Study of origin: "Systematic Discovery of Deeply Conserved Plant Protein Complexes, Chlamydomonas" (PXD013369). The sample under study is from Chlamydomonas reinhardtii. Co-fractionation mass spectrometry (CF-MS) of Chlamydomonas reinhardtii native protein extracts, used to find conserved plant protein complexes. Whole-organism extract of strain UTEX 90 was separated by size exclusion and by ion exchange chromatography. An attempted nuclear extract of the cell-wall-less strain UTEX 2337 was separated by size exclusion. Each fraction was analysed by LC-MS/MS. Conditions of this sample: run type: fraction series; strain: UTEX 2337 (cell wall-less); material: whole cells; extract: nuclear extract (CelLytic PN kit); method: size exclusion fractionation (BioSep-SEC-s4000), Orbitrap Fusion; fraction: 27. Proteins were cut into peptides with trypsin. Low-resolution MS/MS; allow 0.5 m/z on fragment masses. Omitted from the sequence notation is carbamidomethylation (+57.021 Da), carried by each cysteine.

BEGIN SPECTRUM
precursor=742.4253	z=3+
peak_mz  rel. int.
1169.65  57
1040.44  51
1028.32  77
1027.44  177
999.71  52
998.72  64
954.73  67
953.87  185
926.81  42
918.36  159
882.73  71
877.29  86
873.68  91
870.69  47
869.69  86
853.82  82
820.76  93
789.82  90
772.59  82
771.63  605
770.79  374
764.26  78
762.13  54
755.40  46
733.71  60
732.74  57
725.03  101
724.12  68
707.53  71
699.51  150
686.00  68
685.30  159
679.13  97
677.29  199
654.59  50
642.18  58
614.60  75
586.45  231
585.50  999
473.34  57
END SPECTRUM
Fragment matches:
473.34 y5
614.60 b11^2+
654.59 y13^2+
679.13 b12^2+
685.30 y19^3+
699.51 y7
707.53 b13^2+
732.74 y14^2+
764.26 b14^2+
789.82 y15^2+
820.76 b15^2+
853.82 y16^2+
869.69 y9
870.69 y9 13C
877.29 b16^2+
918.36 y17^2+ or b8
926.81 b17^2+
953.87 y18^2+
998.72 y10
1027.44 y19^2+
1040.44 b20^2+
Possible sequences:
1. TAFAEQNRPLVEGLILVAGVK, 0.99
Calculated mass: 2224.2580 Da
Backbone bonds with an ion: 14 of 20
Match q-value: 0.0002
Measured neutral mass: 2224.254 Da
Order not fixed by the main ion series: T1-A2, A4-E5, P9-V11, A18-V20